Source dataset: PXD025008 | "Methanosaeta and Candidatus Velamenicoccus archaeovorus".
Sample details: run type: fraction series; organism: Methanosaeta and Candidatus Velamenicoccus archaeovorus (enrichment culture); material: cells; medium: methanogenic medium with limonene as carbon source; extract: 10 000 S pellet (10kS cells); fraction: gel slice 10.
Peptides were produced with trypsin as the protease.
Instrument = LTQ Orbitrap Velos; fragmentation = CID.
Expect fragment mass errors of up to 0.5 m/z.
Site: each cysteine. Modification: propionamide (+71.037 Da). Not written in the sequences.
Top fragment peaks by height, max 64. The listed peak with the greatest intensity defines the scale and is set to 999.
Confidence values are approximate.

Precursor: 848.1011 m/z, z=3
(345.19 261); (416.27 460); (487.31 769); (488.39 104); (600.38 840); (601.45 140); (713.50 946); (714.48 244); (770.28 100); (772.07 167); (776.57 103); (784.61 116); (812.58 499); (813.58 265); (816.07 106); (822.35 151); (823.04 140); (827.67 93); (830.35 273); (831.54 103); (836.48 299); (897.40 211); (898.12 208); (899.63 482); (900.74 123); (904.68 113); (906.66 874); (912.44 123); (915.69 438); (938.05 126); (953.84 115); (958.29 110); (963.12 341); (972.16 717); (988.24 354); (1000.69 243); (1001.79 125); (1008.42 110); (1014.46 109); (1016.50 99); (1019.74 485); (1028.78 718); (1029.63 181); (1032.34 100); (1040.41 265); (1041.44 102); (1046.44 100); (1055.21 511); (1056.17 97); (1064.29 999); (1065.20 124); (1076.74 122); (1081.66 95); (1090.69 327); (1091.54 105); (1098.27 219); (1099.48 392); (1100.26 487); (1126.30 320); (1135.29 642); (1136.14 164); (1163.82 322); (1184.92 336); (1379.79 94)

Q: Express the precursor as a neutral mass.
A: 2541.281 Da. Working: subtract the proton mass 1.00728 from the m/z, then multiply by 3.

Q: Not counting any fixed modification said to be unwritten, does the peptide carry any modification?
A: Negative.

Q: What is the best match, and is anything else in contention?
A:
- SEMGYTDQKPLEYTSVILAAAVR (99%)

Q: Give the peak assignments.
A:
* 345.19 = y3
* 416.27 = y4
* 487.31 = y5
* 488.39 = y5 13C
* 600.38 = y6
* 601.45 = y6 13C
* 713.50 = y7
* 714.48 = y7 13C
* 772.07 = b13++
* 812.58 = y8
* 813.58 = y8 13C
* 816.07 = y15++
* 822.35 = b14++
* 899.63 = y9
* 900.74 = y9 13C
* 906.66 = b16-H2O++
* 912.44 = b8
* 915.69 = b16++
* 963.12 = b17-H2O++
* 972.16 = b17++
* 988.24 = y18++
* 1000.69 = y10
* 1001.79 = y10 13C
* 1019.74 = b18-H2O++
* 1028.78 = b18++
* 1040.41 = b9
* 1041.44 = b9 13C
* 1055.21 = b19-H2O++
* 1064.29 = b19++
* 1090.69 = b20-H2O++
* 1098.27 = y20++
* 1099.48 = b20++
* 1126.30 = b21-H2O++
* 1135.29 = b21++
* 1163.82 = y21++
* 1184.92 = b22++

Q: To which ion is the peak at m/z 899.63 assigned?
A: m/z: 899.63 | Ion: y9 | Description: the last 9 residues (SVILAAAVR), charge 1+

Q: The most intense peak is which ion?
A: The peak at m/z 1064.29 is the ion b19++, which here means the first 19 residues (SEMGYTDQKPLEYTSVILA), charge 2+.

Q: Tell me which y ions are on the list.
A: y3, y4, y5, y6, y7, y8, y9, y10, y15, y18, y20 and y21.

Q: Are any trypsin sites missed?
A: The peptide contains none.